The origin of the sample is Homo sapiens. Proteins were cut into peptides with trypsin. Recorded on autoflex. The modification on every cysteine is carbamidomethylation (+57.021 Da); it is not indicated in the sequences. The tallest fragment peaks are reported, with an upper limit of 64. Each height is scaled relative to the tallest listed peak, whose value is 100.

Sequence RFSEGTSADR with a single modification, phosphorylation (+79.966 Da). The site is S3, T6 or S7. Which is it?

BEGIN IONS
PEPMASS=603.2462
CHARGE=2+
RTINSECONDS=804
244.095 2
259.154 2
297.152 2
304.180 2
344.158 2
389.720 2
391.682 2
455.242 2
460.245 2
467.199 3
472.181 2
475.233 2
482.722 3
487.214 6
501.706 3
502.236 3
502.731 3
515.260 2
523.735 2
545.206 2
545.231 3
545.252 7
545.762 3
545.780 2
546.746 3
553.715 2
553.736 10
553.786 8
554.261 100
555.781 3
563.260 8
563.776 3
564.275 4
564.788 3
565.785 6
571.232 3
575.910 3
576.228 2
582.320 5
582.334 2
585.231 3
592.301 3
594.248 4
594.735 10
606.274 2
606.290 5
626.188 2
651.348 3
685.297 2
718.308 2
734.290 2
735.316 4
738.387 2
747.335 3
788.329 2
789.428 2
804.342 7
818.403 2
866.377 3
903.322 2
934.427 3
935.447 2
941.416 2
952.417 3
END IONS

The ions y6 at 606.290 and y7 at 735.316 fit S3 and not T6. y6 at 606.290 and y7 at 735.316 can be explained by S3 but not by S7. S3 bears the modification, and the peptide is RFS[+79.9663]EGTSADR.

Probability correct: 95%
Assigned peaks: 606.290 (y6), 735.316 (y7), 304.180 (b2), 344.158 (y3-NH3), 718.308 (y7-NH3), 804.342 (y8-H3PO4), 502.236 (b4-H3PO4), 747.335 (b7-H3PO4), 467.199 (b9-H3PO4++), 554.261 (p-H3PO4++), 594.248 (p-H2O++), 594.735 (p-NH3++)